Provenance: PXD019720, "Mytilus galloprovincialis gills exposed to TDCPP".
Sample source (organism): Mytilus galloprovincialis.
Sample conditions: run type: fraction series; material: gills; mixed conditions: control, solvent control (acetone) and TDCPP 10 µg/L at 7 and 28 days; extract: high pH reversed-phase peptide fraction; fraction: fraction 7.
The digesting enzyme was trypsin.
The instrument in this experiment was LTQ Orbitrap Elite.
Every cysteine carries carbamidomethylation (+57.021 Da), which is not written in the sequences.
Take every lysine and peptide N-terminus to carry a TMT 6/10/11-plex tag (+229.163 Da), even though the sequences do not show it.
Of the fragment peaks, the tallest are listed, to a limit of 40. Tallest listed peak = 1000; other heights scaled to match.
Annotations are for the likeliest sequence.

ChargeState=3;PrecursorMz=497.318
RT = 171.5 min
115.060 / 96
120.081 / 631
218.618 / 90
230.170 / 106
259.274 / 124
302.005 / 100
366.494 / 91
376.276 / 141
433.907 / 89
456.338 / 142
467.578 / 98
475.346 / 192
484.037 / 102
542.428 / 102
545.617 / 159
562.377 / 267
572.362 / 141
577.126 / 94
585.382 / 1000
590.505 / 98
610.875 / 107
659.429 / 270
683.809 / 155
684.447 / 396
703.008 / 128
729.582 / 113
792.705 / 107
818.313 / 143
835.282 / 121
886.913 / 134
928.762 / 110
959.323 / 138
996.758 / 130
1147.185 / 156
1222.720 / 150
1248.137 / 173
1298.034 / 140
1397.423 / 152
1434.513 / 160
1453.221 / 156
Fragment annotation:
376.276 → y1+
475.346 → y2+
562.377 → y3+
659.429 → y4+
456.338 → b2+
585.382 → b3+
684.447 → b4+
120.081 → F immonium
230.170 → cleaved tag
Peptide matches:
- LLEVFPSVK	0.99
Modified residues: only the fixed ones; Cleavages seen: 7 of 8; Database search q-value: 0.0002; From protein: Coatomer subunit beta (MGAL_10B014351, A0A8B6F1F4); Order not fixed by the main ion series: L1-L2